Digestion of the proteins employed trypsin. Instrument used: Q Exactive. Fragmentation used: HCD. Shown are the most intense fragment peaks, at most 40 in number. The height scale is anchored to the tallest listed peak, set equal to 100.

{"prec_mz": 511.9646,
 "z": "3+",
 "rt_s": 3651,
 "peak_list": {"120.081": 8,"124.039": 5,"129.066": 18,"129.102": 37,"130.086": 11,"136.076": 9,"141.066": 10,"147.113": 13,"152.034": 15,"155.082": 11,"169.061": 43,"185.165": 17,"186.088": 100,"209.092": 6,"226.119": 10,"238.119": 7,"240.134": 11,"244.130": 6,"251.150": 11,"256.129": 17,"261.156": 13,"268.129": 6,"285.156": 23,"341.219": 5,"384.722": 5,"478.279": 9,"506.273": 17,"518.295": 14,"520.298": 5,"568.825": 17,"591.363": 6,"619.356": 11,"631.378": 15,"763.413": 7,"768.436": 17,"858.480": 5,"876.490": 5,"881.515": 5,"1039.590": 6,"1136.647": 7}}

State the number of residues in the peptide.
The peptide has 15 residues.

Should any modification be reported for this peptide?
Nope.

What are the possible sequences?
#1 GQVIPGTLHLGSLNK (almost certain)

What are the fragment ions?
129.102 y1-H2O, 130.086 y1-NH3, 147.113 y1, 155.082 internal PG, 169.061 b2-NH3, 186.088 b2, 238.119 internal PGT-H2O, 244.130 y2-NH3, 251.150 internal LH, 256.129 internal PGT, 261.156 y2, 268.129 b3-NH3, 285.156 b3, 341.219 internal QVI, 384.722 y7(2+), 506.273 internal PGTLH, 518.295 y5, 520.298 y10(2+), 568.825 y11(2+), 619.356 internal PGTLHL, 631.378 y6, 768.436 y7, 881.515 y8, 1039.590 y10, 1136.647 y11

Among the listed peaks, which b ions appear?
b2 and b3.

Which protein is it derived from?
Thioredoxin domain-containing protein (TDE_2372, Q73K50), residues 171 to 185.

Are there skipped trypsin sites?
Zero.

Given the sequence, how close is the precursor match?
The theoretical value, m/z 511.9631, yields a relative error of +2.9 ppm.